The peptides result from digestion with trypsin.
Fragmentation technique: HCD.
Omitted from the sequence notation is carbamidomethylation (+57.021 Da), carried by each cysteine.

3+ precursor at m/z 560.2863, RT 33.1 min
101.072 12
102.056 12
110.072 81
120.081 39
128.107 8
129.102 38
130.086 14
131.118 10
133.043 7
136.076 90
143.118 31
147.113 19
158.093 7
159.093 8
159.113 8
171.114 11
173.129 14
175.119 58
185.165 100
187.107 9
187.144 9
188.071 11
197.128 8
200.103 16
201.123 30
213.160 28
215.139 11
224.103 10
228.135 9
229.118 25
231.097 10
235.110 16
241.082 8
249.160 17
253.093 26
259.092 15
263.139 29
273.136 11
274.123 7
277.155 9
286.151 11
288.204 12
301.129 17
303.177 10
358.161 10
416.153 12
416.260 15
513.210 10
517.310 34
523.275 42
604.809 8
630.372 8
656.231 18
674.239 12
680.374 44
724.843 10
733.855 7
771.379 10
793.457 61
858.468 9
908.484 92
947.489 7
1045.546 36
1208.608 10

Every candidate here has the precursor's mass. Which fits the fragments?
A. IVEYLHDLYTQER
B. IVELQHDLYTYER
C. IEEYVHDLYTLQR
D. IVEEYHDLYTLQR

D, that is, IVEEYHDLYTLQR.

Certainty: 0.99
Peak annotations: imm(Q) 101.072, imm(E) 102.056, imm(H) 110.072, imm(Y) 136.076, y1-NH3 158.093, y1 175.119, a2 185.165, internal-TL-CO 187.144, internal-TL-H2O 197.128, internal-VE-CO 201.123, b2 213.160, internal-TL 215.139, internal-VE 229.118, internal-EE-CO 231.097, internal-EE-H2O 241.082, internal-LY-CO 249.160, internal-HD 253.093, internal-EE 259.092, internal-YH-CO 273.136, internal-LY 277.155, y2-NH3 286.151, internal-YH 301.129, y2 303.177, internal-VEE 358.161, y3 416.260, y4 517.310, y8++ 523.275, y9++ 604.809, y5 680.374, y11-H2O++ 724.843, y11++ 733.855, y6 793.457, y7 908.484, y8 1045.546, y9 1208.608